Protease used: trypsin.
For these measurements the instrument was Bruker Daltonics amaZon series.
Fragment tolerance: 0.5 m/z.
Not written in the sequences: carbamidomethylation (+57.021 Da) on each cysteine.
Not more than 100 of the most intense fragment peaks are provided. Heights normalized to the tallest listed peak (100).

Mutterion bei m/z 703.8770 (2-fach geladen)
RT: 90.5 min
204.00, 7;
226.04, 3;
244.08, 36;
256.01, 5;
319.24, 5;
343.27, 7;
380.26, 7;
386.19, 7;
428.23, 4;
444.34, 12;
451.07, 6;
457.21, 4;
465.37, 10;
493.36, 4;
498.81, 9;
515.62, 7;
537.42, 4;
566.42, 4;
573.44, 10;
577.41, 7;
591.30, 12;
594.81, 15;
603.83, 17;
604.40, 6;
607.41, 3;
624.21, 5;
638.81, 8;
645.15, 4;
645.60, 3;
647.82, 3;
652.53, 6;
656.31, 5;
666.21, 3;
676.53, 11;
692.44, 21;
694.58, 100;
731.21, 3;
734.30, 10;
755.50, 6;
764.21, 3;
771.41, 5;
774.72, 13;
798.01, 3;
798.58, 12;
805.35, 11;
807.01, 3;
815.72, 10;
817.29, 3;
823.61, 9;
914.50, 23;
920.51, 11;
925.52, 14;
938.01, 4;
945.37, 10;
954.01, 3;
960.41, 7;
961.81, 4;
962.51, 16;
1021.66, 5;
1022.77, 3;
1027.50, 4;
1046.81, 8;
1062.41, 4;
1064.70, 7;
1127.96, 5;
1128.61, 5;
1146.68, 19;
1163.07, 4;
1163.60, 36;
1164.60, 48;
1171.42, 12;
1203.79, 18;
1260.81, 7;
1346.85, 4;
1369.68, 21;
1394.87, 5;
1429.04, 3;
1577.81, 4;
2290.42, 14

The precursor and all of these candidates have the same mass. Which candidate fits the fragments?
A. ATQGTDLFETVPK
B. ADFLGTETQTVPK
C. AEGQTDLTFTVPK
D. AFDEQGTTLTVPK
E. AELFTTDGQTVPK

Answer: C

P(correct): 99%
What each peak is:
* 694.58 = p-H2O++
* 1163.60 = b11
* 244.08 = y2
* 692.44 = y6
* 1146.68 = b11-NH3
* 603.83 = y11++
* 594.81 = y11-H2O++
* 591.30 = y5
* 444.34 = y4
* 805.35 = y7
* 920.51 = y8
* 945.37 = b9-H2O
* 573.44 = y5-H2O
* 1260.81 = b12
* 1064.70 = b10
* 386.19 = b4
* 343.27 = y3
* 1021.66 = y9
* 566.42 = y10-H2O++
* 1022.77 = y9 13C
* 226.04 = y2-H2O